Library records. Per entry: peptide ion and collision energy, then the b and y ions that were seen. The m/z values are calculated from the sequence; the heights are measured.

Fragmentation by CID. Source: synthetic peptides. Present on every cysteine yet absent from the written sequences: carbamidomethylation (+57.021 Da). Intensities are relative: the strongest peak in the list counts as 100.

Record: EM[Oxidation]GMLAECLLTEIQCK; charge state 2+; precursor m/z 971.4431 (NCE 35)
<peaks>
(307.143, 9) "y2"
(334.107, 1) "b3"
(435.202, 19) "y3"
(465.147, 3) "b4"
(548.286, 33) "y4"
(578.231, 5) "b5"
(647.312, 1) "y10^2+"
(649.268, 6) "b6"
(677.329, 39) "y5"
(682.831, 2) "y11^2+"
(739.373, 4) "y12^2+"
(778.376, 100) "y6"
(804.893, 4) "y13^2+"
(833.404, 5) "y14^2+"
(891.460, 50) "y7"
(906.922, 4) "y15^2+"
(938.342, 11) "b8"
(1004.544, 29) "y8"
(1051.426, 13) "b9"
(1164.575, 98) "y9"
(1265.557, 9) "b11"
(1293.618, 86) "y10"
(1364.655, 83) "y11"
(1394.600, 12) "b12"
(1477.739, 30) "y12"
(1507.684, 17) "b13"
(1608.779, 2) "y13"
(1635.743, 5) "b14"
(1665.801, 13) "y14"
(1795.773, 3) "b15"
</peaks>

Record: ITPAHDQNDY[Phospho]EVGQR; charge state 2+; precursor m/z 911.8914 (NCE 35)
<peaks>
(360.199, 2) "y3"
(459.267, 2) "y4"
(520.288, 1) "b5"
(588.310, 1) "y5"
(618.240, 1) "b10^2+"
(635.315, 2) "b6"
(720.781, 11) "y11^2+"
(756.299, 9) "y12^2+"
(760.806, 2) "b13^2+"
(804.826, 100) "y13^2+"
(824.836, 2) "b14^2+"
(831.340, 13) "y6"
(855.349, 3) "y14^2+"
(877.416, 2) "b8"
(946.367, 2) "y7"
(992.443, 3) "b9"
(1060.410, 3) "y8"
(1235.473, 1) "b10"
(1303.495, 8) "y10"
(1364.516, 1) "b11"
(1440.554, 3) "y11"
(1463.584, 2) "b12"
(1648.664, 1) "b14"
</peaks>

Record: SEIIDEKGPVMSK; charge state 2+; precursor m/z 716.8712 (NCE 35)
<peaks>
(217.082, 15) "b2"
(234.145, 7) "y2"
(330.166, 30) "b3"
(365.185, 19) "y3"
(373.715, 2) "y7^2+"
(438.236, 6) "y8^2+"
(443.250, 8) "b4"
(464.254, 1) "y4"
(485.248, 2) "b9^2+"
(495.750, 4) "y9^2+"
(552.292, 35) "y10^2+"
(558.277, 10) "b5"
(561.307, 16) "y5"
(600.302, 8) "b11^2+"
(608.834, 100) "y11^2+"
(618.328, 73) "y6"
(643.818, 5) "b12^2+"
(673.355, 9) "y12^2+"
(687.320, 20) "b6"
(746.423, 30) "y7"
(815.415, 8) "b7"
(872.436, 9) "b8"
(875.466, 48) "y8"
(990.492, 79) "y9"
(1068.557, 15) "b10"
(1103.577, 49) "y10"
(1199.598, 20) "b11"
(1216.661, 8) "y11"
(1286.630, 6) "b12"
</peaks>

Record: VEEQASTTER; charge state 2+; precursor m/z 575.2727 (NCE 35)
<peaks>
(175.119, 4) "y1"
(229.118, 34) "b2"
(304.162, 9) "y2"
(358.161, 17) "b3"
(396.696, 3) "y7^2+"
(405.209, 20) "y3"
(461.217, 24) "y8^2+"
(486.219, 27) "b4"
(506.257, 30) "y4"
(525.739, 7) "y9^2+"
(557.257, 100) "b5"
(593.289, 90) "y5"
(644.289, 8) "b6"
(664.326, 67) "y6"
(745.336, 7) "b7"
(792.385, 31) "y7"
(921.427, 64) "y8"
(975.427, 5) "b9"
(1050.470, 2) "y9"
</peaks>